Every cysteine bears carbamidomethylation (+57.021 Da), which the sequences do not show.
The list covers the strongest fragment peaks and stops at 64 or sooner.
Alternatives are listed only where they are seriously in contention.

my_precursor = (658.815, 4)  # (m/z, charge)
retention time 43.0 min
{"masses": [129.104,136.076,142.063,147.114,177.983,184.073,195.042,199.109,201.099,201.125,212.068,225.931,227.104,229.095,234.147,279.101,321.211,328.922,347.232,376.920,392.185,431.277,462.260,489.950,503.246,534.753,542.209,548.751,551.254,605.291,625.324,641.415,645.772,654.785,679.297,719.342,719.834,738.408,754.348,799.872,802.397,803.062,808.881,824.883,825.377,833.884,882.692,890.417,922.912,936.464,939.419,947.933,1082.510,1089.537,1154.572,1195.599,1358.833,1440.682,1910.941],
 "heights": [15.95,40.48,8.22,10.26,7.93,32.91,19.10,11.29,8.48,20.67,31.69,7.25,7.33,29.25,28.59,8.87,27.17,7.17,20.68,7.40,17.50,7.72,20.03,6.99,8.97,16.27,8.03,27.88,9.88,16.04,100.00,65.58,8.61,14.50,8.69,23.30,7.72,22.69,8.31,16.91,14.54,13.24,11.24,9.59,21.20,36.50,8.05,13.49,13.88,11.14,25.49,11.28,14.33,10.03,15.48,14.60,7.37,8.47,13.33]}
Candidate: NNPESVTREHCLIDNDIYDLSK (99%)
PTMs: only the fixed ones | Chemical formula: C110H174N32O41S | Intensity explained: 50% | Bonds covered: 11 of 21
Assigned peaks: 129.104 y1-H2O, 136.076 Imm-Y, 147.114 y1, 199.109 int(PE-CO), 201.099 a2, 201.125 int(VT), 212.068 b2-NH3, 227.104 int(PE), 229.095 b2, 234.147 y2, 279.101 int(YD), 347.232 y3, 392.185 int(DIY), 462.260 y4, 625.324 y5, 719.342 b12^2, 738.408 y6, 824.883 b14-NH3^2, 890.417 b15^2, 939.419 b16-NH3^2, 947.933 b16^2, 1082.510 y9, 1089.537 y18^2, 1195.599 y10

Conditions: Enzyme: trypsin. Fragmentation by HCD; spectra measured on Orbitrap Exploris 480.